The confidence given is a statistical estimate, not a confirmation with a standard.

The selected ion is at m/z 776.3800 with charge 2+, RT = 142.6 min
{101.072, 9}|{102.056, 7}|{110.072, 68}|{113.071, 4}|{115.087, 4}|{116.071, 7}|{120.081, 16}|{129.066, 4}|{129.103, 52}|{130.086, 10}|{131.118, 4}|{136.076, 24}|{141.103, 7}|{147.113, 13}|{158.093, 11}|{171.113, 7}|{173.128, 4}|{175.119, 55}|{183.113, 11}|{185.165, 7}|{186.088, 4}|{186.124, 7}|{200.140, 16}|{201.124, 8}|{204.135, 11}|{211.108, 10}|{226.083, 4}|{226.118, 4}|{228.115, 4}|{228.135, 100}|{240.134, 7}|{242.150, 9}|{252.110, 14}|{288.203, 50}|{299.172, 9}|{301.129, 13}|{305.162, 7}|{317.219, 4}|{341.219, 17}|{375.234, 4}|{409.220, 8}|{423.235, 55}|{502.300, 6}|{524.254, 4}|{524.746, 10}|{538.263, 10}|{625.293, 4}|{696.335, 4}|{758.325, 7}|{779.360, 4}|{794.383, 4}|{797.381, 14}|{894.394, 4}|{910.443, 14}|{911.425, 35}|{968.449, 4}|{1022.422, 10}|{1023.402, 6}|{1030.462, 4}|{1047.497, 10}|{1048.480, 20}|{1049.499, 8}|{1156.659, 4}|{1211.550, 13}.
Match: INIYHNTASN[+0.9840]TFR
ID confidence: 0.99
Modifications: deamidation on N10
Theoretical neutral mass: 1550.7478 Da
Precursor error: -1.5 ppm
Matched intensity: 60%
Bonds covered: 10 of 12
Protein: Ena/VASP-like protein (EVL, Q9UI08)
Location: 36-48
Observed mass: 1550.745 Da
Peaks accounted for: y1 (175.119), y3 (423.235), y4 (538.263), y5 (625.293), y6 (696.335), y7 (797.381), y8 (911.425), y9 (1048.480), y9++ (524.746), y10 (1211.550), b2 (228.135), b3 (341.219), y1-NH3 (158.093), y2-NH3 (305.162), y8-NH3 (894.394), b2-NH3 (211.108), b8-NH3 (910.443), a2 (200.140), int(HN) (252.110), int(YH) (301.129), H immonium (110.072), F immonium (120.081), Y immonium (136.076)

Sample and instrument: The material is from Homo sapiens. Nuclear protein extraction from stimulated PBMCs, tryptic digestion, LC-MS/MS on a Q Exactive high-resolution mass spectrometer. Sample conditions: material: peripheral blood mononuclear cells; treatment: inflammatory stimulation; extract: nuclear proteins; method: Q Exactive LC-MS/MS. Protease used: trypsin. Dissociation method: HCD.